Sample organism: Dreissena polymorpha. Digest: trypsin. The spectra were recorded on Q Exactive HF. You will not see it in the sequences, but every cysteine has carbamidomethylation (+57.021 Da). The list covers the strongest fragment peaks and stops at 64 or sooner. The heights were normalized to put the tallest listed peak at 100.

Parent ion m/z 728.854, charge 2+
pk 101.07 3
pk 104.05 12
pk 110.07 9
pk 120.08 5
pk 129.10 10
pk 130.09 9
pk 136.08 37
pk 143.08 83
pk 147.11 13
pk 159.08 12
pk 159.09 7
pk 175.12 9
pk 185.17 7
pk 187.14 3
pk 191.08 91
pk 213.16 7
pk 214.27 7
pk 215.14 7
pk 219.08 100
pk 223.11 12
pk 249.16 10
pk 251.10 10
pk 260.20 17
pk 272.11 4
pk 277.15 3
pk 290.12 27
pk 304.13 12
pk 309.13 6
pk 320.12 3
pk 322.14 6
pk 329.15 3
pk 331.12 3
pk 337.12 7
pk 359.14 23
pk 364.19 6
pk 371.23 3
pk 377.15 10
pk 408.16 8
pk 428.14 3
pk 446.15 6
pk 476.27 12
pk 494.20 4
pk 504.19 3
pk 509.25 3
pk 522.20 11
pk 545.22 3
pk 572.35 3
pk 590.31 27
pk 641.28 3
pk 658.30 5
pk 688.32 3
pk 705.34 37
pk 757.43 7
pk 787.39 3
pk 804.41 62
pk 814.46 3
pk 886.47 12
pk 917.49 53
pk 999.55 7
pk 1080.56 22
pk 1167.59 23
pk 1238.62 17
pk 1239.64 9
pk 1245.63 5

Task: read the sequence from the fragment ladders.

Neutral mass 1455.693 Da (precursor m/z 728.854, 2+).

y ions in order from the C-terminus, measured from water plus a proton (19.018):
y1 147.11: +128.09 = K
y2 260.20: +113.09 = L/I
y4 476.27: +216.07 = a gap consistent with D + T, or E + S
y5 590.31: +114.04 = N
y6 705.34: +115.03 = D
y7 804.41: +99.07 = V
y8 917.49: +113.08 = L/I
y9 1080.56: +163.07 = Y
y10 1167.59: +87.03 = S
y11 1238.62: +71.03 = A
Subtract the last y ion from the whole peptide (MH+): 218.08 = a gap consistent with A + M(+15.99), or M + S

The b-ion series, read from the N-terminus, with a start of 1.007 (one proton):
b2 219.08: +218.07 = a gap consistent with A + M(+15.99), or M + S
b3 290.12: +71.04 = A
b4 377.15: +87.03 = S

Reading, N- to C-terminus: [218.07 Da]ASYLVDN[216.07 Da]LK (unresolved stretches are given as masses). Each L may be isoleucine.

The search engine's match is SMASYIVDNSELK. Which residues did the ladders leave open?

- SM: calculated 218.073, observed 218.07
- SE: calculated 216.075, observed 216.07
Calculated mass 1455.692 Da; observed 1455.693 Da.

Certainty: almost certain, 99%
Interpreted peaks: 104.05 M immonium, 129.10 y1-H2O, 130.09 y1-NH3, 136.08 Y immonium, 147.11 y1, 159.08 int. AS, 185.17 int. IV-CO, 191.08 a2, 213.16 int. IV, 219.08 b2, 223.11 int. SY-CO, 249.16 int. YI-CO, 251.10 int. SY, 260.20 y2, 272.11 b3-H2O, 277.15 int. YI, 290.12 b3, 304.13 int. ASY-H2O, 322.14 int. ASY, 329.15 int. VDN, 331.12 int. NSE, 359.14 b4-H2O, 364.19 int. SYI, 371.23 y3-H2O, 377.15 b4, 446.15 int. DNSE, 476.27 y4, 522.20 b5-H2O, 590.31 y5, 688.32 y6-NH3, 705.34 y6, 804.41 y7, 917.49 y8, 1080.56 y9, 1167.59 y10, 1238.62 y11